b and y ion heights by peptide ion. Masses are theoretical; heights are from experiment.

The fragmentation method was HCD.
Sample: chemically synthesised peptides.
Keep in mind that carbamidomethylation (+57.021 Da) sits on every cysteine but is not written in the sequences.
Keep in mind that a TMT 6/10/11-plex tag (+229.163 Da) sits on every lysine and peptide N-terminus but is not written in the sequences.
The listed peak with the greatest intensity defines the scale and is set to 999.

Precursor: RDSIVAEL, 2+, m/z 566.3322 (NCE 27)
132.102	40	y1
261.145	40	y2
332.182	40	y3
351.211	50	b4++
400.745	210	b5++
431.250	10	y4
436.264	250	b6++
500.785	999	b7++
501.298	619	b2
544.334	10	y5
588.330	10	b3
631.366	20	y6
701.414	40	b4
800.483	100	b5
871.520	90	b6
1000.562	50	b7

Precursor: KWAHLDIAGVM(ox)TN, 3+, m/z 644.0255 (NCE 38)
133.061	120	y1
234.108	110	y2
294.218	20	b1++
381.144	20	y3
387.257	10	b2++
422.776	50	b3++
491.305	210	b4++
547.847	100	b5++
587.428	40	b1
605.361	999	b6++
661.903	180	b7++
697.421	160	b8++
725.932	420	b9++
773.507	10	b2
775.466	50	b10++
844.545	30	b3

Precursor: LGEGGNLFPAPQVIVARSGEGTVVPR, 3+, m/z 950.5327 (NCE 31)
272.172	400	y2
343.254	599	b1
529.318	599	b3
628.378	400	y6
757.420	599	y7
832.976	200	y16++
870.488	599	b7
901.474	200	y9
917.021	799	y18++
990.555	400	y19++
1017.557	999	b8
1018.578	400	b18++
1111.610	400	b20++
1161.140	400	y23++
1185.646	400	b10
1254.172	400	y25++
1289.713	200	b24++

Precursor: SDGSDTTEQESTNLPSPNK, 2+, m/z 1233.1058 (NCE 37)
317.202	90	b1
376.276	270	y1
432.229	390	b2
489.251	60	b3
490.319	30	y2
576.283	60	b4
587.371	859	y3
674.403	130	y4
691.310	490	b5
771.456	999	y5
792.357	100	b6
884.540	130	y6
893.405	70	b7
998.583	70	y7
1022.448	120	b8
1099.631	40	y8
1150.506	100	b9
1186.663	30	y9
1279.549	80	b10
1366.581	20	b11
1581.671	50	b13

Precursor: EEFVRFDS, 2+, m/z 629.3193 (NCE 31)
106.050	10	y1
221.077	40	y2
359.213	60	b1
368.145	20	y3
445.750	170	b5++
488.255	70	b2
519.284	50	b6++
524.246	20	y4
576.798	999	b7++
635.324	130	b3
734.392	80	b4
770.383	50	y6
899.426	30	y7

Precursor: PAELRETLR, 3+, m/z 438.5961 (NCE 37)
175.119	699	y1
288.203	110	y2
327.223	30	b1
337.701	30	y5++
389.251	230	y3
394.243	929	y6++
398.260	589	b2
398.748	120	b5++
458.764	30	y7++
463.269	90	b6++
494.283	90	y8++
513.793	220	b7++
518.293	480	y4
527.303	999	b3
640.387	120	b4
987.558	30	y8
1026.578	20	b7

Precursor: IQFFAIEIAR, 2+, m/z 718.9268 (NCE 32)
175.119	679	y1
246.156	80	y2
343.254	819	b1
359.240	490	y3
471.313	410	b2
488.283	80	y4
601.367	70	y5
618.381	250	b3
672.404	180	y6
765.450	290	b4
819.472	260	y7
836.487	599	b5
949.571	360	b6
966.541	360	y8
1078.613	849	b7
1094.599	999	y9
1191.698	200	b8
1262.735	240	b9

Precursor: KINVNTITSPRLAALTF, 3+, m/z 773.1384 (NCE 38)
166.086	280	y1
267.134	300	y2
294.218	260	b1++
350.760	200	b2++
407.781	999	b3++
457.315	270	b4++
514.337	829	b5++
564.861	579	b6++
587.428	170	b1
621.403	230	b7++
671.927	160	b8++
700.512	40	b2
715.443	130	b9++
763.969	10	b10++
791.477	10	y7
814.555	110	b3
842.020	30	b11++
888.530	120	y8
898.562	20	b12++
913.624	40	b4
934.080	70	b13++
969.599	130	b14++
975.562	140	y9
1026.141	60	b15++
1027.666	50	b5
1076.610	350	y10
1128.714	40	b6
1189.694	120	y11
1241.798	20	b7
1290.742	80	y12
1404.785	90	y13
1503.853	20	y14
1617.896	30	y15

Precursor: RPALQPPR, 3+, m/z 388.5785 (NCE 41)
175.119	999	y1
185.116	30	y3++
193.639	100	b1++
272.172	360	y2
277.684	230	b3++
334.226	310	b4++
386.271	70	b1
398.256	589	b5++
497.283	160	y4
554.361	50	b3
610.367	140	y5
667.445	100	b4
681.404	80	y6
778.457	280	y7
795.504	30	b5